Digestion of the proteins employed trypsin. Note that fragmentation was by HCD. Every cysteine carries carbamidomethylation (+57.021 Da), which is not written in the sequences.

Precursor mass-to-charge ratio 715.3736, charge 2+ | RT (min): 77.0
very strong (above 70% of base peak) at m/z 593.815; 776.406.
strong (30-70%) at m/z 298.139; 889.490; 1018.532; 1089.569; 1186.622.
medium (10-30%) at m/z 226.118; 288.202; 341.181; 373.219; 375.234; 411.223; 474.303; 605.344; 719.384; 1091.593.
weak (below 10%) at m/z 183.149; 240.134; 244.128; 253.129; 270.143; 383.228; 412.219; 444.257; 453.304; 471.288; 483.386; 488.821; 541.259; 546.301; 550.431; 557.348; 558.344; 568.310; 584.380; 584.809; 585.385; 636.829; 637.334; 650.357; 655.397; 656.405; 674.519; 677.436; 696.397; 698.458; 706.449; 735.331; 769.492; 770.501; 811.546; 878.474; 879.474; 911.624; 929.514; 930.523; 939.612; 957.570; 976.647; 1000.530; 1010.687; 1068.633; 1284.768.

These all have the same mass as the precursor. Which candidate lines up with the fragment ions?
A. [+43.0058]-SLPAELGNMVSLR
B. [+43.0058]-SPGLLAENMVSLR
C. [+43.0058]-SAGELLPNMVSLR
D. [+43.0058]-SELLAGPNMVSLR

Candidate A. Matched b and y ions stand at 16 for A, 6 for B, 7 for C and 6 for D.

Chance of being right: 99%
Explained peaks: 226.118 -> b2-H2O, 244.128 -> b2, 288.202 -> y2, 298.139 -> int. PAE, 341.181 -> b3, 375.234 -> y3, 411.223 -> int. LPAE, 412.219 -> b4, 474.303 -> y4, 541.259 -> b5, 584.809 -> y11-H2O²⁺, 593.815 -> y11²⁺, 605.344 -> y5, 650.357 -> y12²⁺, 719.384 -> y6, 776.406 -> y7, 889.490 -> y8, 1000.530 -> y9-H2O, 1018.532 -> y9, 1089.569 -> y10, 1186.622 -> y11